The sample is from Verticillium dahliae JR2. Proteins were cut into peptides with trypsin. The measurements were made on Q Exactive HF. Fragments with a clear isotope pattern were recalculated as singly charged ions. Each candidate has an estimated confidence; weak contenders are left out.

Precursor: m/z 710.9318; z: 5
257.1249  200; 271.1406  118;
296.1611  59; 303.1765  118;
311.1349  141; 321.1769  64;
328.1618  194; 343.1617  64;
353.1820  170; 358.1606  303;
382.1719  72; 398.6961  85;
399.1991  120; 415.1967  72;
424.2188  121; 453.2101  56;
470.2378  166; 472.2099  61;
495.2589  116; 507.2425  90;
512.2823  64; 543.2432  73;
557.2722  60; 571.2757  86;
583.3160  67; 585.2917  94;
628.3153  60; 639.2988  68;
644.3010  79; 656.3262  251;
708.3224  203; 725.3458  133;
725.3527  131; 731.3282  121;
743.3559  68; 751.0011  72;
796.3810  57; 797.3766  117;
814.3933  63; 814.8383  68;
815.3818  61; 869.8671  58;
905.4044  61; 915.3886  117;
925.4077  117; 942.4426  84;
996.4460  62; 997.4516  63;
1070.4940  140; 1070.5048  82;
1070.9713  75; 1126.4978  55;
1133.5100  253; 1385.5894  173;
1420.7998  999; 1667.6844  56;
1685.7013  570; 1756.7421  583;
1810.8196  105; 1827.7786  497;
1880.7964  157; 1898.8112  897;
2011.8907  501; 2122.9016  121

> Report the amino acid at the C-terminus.
K, lysine.

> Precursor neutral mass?
Subtract 1.00728 from the m/z and multiply the result by 5: 3549.623 Da.

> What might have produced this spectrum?
IEDLNASAQQAAAQQLAAAGGADHDHAGHSHGESSK (prob. 99%)

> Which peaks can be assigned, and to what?
257.1249 int. QQ, 271.1406 int. QAA, 321.1769 y_3, 328.1618 int. AQQ, 343.1617 int. DLN, 358.1606 b_3, 399.1991 int. AQQA, 507.2425 y_5, 585.2917 b_5, 639.2988 b_6-NH3, 644.3010 y_6, 656.3262 b_6, 725.3458 b_7-H2O, 731.3282 y_7, 743.3559 b_7, 796.3810 b_8-H2O, 797.3766 b_8-NH3, 814.3933 b_8, 814.8383 y_16++, 869.8671 y_18-H2O++, 925.4077 y_9, 942.4426 b_9, 996.4460 y_10, 997.4516 y_21-H2O++, 1070.4940 y_22++, 1070.5048 b_10, 1133.5100 y_11, 1385.5894 y_13, 1667.6844 y_17-H2O, 1685.7013 y_17, 1756.7421 y_18, 1827.7786 y_19, 1880.7964 y_20-H2O, 1898.8112 y_20, 2011.8907 y_21, 2122.9016 y_22-NH3

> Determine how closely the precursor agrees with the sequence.
Against the calculated m/z of 710.9316, the error is +0.3 ppm.

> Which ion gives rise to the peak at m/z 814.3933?
m/z 814.3933 is b_8: the first 8 residues (IEDLNASA), charge 1+.

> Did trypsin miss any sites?
Missed cleavages: none.

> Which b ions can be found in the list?
b3, b5, b6, b7, b8, b9 and b10.